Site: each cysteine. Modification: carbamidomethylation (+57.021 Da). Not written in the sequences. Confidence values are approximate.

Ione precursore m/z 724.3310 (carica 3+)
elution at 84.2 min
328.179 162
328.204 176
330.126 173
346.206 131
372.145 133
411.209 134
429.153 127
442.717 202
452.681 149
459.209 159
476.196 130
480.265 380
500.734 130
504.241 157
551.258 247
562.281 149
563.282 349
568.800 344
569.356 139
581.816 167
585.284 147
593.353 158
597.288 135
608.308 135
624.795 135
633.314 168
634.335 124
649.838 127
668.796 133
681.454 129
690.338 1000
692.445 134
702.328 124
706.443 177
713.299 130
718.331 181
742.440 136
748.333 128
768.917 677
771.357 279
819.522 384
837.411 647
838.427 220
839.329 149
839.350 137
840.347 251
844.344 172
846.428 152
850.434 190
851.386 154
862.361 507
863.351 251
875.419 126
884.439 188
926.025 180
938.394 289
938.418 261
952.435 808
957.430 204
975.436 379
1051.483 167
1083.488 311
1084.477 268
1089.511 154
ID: TASEELACLLMDFGADTQAK, probability 99%
Formula: C91H147N23O34S2
Precursor mass error: -9.7 ppm
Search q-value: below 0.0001
Order taken from the database: T1-A7, D16-T17, Q18-K20
Peak assignments: 346.206 -> y3 +QAK, 562.281 -> y5 +DT, 633.314 -> y6 +A, 690.338 -> y7 +G, 837.411 -> y8 +F, 952.435 -> y9 +D, 1083.488 -> y10 +M, 702.328 -> b7, 862.361 -> b8 +C, 975.436 -> b9 +L, 844.344 -> b8-H2O, 957.430 -> b9-H2O, 718.331 -> p-H2O+++, 459.209 -> internal SEEL

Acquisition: Species sampled: Homo sapiens. Conditions of this sample: material: esophagogastric junction tissue. Enzyme: trypsin. Note that the instrument was autoflex.